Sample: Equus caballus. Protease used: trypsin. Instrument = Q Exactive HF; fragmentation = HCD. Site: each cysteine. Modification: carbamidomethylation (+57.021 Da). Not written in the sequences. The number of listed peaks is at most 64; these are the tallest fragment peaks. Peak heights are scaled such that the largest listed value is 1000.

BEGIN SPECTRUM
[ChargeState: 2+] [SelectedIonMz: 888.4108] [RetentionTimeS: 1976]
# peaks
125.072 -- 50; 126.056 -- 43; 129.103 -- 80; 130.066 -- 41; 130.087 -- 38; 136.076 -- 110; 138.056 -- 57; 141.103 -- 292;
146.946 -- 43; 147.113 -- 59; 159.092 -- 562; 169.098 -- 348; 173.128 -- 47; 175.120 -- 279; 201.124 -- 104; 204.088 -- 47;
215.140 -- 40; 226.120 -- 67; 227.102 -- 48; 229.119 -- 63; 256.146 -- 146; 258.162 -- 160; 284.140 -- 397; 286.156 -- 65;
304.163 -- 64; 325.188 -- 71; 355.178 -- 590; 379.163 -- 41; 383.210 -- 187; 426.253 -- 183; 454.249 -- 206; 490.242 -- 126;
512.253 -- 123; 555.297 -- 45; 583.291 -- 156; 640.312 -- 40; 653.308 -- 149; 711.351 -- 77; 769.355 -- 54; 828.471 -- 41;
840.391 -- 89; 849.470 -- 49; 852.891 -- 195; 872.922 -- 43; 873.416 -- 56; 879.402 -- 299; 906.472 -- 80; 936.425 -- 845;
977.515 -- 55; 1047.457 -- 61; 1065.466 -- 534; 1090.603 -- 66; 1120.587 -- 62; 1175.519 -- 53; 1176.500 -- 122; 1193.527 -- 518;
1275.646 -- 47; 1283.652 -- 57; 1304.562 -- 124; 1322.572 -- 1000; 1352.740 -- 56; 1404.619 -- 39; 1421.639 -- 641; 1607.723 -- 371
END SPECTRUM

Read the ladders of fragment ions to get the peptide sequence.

Since the precursor at m/z 888.4108 has charge 2+, its neutral mass is 1774.807 Da.

y ladder, starting at 19.018 for water plus a proton, read from the C-terminus:
y1 175.120: +156.102 = R
y2 304.163: +129.043 = E
y3 490.242: +186.079 = W
y4 653.308: +163.066 = Y
y6 879.402: +226.094 = a gap that fits E + P (order open)
y7 936.425: +57.023 = G
y8 1065.466: +129.041 = E
y9 1193.527: +128.061 = Q
y10 1322.572: +129.045 = E
y11 1421.639: +99.067 = V
y12 1607.723: +186.084 = W
Final y -> MH+: 168.09 = a gap that fits A + P (order open)

b series | from N-terminus | start H+ (1.007):
b2 169.098: +168.091 = a gap that fits A + P (order open)
b3 355.178: +186.080 = W
b4 454.249: +99.071 = V
b5 583.291: +129.042 = E
b6 711.351: +128.060 = Q
b7 840.391: +129.040 = E

These steps get as far as <gap 168.091>WVEQEG<gap 226.094>YWER, leaving the gaps open.

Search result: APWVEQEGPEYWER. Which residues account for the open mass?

168.091 Da is AP, whose residues add up to 168.090.
226.094 Da is PE, whose residues add up to 226.095.
Whole peptide: calculated 1774.795 Da, measured 1774.807.

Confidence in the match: 0.99
Peak identities: 136.076: imm Y | 141.103: a2 | 159.092: imm W | 169.098: b2 | 175.120: y1 | 201.124: internal-VE-CO | 227.102: internal-PE | 229.119: internal-VE | 256.146: internal-PW-CO | 258.162: internal-WV-CO | 284.140: internal-PW | 286.156: internal-WV | 304.163: y2 | 355.178: b3 | 383.210: internal-PWV | 426.253: a4 | 454.249: b4 | 490.242: y3 | 512.253: internal-PWVE | 555.297: a5 | 583.291: b5 | 640.312: internal-PWVEQ | 653.308: y4 | 711.351: b6 | 769.355: internal-PWVEQE | 840.391: b7 | 852.891: y13++ | 879.402: y6 | 936.425: y7 | 1047.457: y8-H2O | 1065.466: y8 | 1175.519: y9-H2O | 1176.500: y9-NH3 | 1193.527: y9 | 1304.562: y10-H2O | 1322.572: y10 | 1404.619: y11-NH3 | 1421.639: y11 | 1607.723: y12